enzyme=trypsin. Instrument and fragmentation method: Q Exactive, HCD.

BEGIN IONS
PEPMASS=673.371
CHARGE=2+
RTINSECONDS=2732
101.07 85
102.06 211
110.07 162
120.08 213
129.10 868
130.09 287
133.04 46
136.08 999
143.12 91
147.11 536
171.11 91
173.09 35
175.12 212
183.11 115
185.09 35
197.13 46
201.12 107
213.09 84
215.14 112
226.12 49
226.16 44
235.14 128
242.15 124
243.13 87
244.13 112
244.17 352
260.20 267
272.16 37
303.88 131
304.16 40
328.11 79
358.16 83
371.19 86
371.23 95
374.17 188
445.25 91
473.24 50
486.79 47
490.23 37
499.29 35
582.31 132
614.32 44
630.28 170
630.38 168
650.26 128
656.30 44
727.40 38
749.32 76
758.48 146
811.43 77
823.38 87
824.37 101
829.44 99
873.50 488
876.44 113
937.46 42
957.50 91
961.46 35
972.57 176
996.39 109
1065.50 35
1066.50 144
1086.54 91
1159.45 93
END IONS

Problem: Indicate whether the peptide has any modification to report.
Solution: Modified: yes (cyclisation to pyroglutamate on the N-terminus).

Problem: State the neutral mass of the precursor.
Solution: The value is 1344.727 Da, the product of (m/z − 1.00728) and 2.

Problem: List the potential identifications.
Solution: (pyro)-QVYVDKLQELK [0.99]

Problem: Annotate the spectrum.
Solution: 147.11 -> y1 | 260.20 -> y2 | 630.38 -> y5 | 758.48 -> y6 | 873.50 -> y7 | 972.57 -> y8 | 486.79 -> y8++ | 374.17 -> b3 | 473.24 -> b4 | 829.44 -> b7 | 957.50 -> b8 | 1086.54 -> b9 | 129.10 -> y1-H2O | 130.09 -> y1-NH3 | 371.23 -> y3-H2O | 499.29 -> y4-H2O | 811.43 -> b7-H2O | 183.11 -> a2 | 445.25 -> a4 | 215.14 -> EL-CO internal | 242.15 -> LQ internal | 243.13 -> EL internal | 244.13 -> DK internal | 371.19 -> LQE internal | 101.07 -> immonium Q | 102.06 -> immonium E | 136.08 -> immonium Y

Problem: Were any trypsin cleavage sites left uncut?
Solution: Yes, 1; the enzyme did not cut after K6.

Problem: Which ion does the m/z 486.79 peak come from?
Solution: m/z 486.79 is identified as y8++, representing the last 8 residues (VDKLQELK), charge 2+.